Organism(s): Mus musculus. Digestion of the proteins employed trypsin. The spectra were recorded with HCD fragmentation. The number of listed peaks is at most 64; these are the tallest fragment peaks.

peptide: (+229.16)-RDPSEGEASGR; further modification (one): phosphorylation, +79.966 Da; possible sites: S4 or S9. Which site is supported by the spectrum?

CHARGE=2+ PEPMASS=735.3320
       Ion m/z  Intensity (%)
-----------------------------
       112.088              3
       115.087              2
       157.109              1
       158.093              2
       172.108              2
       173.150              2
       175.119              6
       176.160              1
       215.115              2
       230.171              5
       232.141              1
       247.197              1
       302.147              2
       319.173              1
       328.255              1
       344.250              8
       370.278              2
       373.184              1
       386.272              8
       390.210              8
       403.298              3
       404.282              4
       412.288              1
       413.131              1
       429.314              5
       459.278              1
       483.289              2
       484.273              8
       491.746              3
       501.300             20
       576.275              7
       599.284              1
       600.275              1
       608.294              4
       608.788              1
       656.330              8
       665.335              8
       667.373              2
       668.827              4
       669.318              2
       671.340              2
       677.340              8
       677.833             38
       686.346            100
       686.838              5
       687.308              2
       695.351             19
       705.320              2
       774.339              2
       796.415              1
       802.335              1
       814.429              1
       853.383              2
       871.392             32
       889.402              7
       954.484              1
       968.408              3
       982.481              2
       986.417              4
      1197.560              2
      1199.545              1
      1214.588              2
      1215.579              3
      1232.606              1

Modified at S4: (+229.16)-RDPS(+79.97)EGEASGR. The signal assigned to y(4) at 390.210, y(6) at 576.275 and y(7) at 705.320 is compatible with S4 and not with S9.

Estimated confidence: secure, 99%
Fragment assignments: 175.119 -> y(1) | 232.141 -> y(2) | 319.173 -> y(3) | 390.210 -> y(4) | 576.275 -> y(6) | 705.320 -> y(7) | 386.272 -> b(1) | 501.300 -> b(2) | 157.109 -> y(1)-H2O | 158.093 -> y(1)-NH3 | 215.115 -> y(2)-NH3 | 302.147 -> y(3)-NH3 | 373.184 -> y(4)-NH3 | 687.308 -> y(7)-H2O | 774.339 -> y(8)-H3PO4 | 871.392 -> y(9)-H3PO4 | 986.417 -> y(10)-H3PO4 | 483.289 -> b(2)-H2O | 484.273 -> b(2)-NH3 | 667.373 -> b(4)-H3PO4 | 796.415 -> b(5)-H3PO4 | 982.481 -> b(7)-H3PO4 | 491.746 -> b(7)-H3PO4²⁺ | 686.346 -> p-H3PO4²⁺ | 112.088 -> immonium R-NH3 | 230.171 -> tag ion